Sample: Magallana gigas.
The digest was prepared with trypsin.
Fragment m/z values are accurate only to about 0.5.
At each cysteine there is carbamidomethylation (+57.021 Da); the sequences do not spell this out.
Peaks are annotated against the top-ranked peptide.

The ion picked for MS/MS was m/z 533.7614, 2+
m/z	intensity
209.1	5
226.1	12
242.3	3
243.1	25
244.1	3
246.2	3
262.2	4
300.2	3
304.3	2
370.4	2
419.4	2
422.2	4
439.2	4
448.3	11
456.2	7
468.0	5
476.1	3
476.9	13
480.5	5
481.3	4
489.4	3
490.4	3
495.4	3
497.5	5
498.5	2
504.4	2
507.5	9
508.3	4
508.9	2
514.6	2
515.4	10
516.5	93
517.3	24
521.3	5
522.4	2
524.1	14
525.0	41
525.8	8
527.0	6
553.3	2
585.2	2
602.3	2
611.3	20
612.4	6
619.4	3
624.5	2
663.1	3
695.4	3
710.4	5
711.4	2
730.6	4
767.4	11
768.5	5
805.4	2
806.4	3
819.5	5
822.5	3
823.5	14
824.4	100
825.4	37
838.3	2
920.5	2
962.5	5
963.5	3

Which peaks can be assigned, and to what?
262.2	y2 +DK
448.3	y4 +SV
611.3	y5 +Y
710.4	y6 +V
767.4	y7 +G
824.4	y8 +G
476.9	y9²⁺ +Q
243.1	b2 +NQ
300.2	b3 +G
456.2	b5 +GV
619.4	b6 +Y
805.4	b8 +SV
920.5	b9 +D
806.4	y8-H2O
226.1	b2-NH3
439.2	b5-NH3
602.3	b6-NH3
525.0	precursor-H2O²⁺
612.4	y5 isotope
711.4	y6 isotope
768.5	y7 isotope
825.4	y8 isotope

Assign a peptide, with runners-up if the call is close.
{"NQGGVYSVDK": "99%"}

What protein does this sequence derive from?
Ig-like domain-containing protein (A0A8W8NE56), residues 571 to 580 (shared; other genes: 5).

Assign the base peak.
The peak at m/z 824.4 is y8: the last 8 residues (GGVYSVDK), charge 1+.

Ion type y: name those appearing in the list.
y2, y4, y5, y6, y7, y8 and y9.